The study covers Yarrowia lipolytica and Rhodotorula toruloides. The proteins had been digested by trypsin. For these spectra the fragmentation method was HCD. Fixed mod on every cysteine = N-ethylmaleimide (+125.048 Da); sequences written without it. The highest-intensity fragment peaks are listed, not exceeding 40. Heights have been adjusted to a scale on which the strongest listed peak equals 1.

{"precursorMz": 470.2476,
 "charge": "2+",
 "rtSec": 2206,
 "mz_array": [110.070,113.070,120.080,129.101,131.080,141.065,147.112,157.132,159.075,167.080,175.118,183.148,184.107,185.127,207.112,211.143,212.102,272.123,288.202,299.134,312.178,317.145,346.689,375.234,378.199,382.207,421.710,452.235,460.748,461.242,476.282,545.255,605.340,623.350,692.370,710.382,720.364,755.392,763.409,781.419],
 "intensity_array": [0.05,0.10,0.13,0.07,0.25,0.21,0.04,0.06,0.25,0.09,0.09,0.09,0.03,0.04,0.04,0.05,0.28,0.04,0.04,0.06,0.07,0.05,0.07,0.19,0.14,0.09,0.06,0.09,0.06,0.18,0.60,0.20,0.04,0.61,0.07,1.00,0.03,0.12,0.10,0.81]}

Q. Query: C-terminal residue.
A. Arginine (R)

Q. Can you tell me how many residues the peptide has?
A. 9 residues.

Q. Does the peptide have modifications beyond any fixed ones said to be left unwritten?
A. None.

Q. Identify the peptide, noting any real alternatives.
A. GTASFTSIR
Match confidence: 0.99

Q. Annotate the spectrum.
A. 120.080 immonium F, 131.080 a2, 141.065 b2-H2O, 159.075 b2, 175.118 y1, 212.102 b3-H2O, 288.202 y2, 299.134 b4-H2O, 312.178 y5^2+, 317.145 b4, 346.689 y6-H2O^2+, 375.234 y3, 382.207 y7-H2O^2+, 461.242 prec-H2O^2+, 476.282 y4, 605.340 y5-H2O, 623.350 y5, 692.370 y6-H2O, 710.382 y6, 763.409 y7-H2O, 781.419 y7

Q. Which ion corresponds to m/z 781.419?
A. Peak m/z 781.419 -> y7: the last 7 residues (ASFTSIR), charge 1+.

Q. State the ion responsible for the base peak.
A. The signal at m/z 710.382 is annotated y6: the last 6 residues (SFTSIR), charge 1+.

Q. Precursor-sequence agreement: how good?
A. The m/z should be 470.2483 in theory, so the error is -1.6 ppm.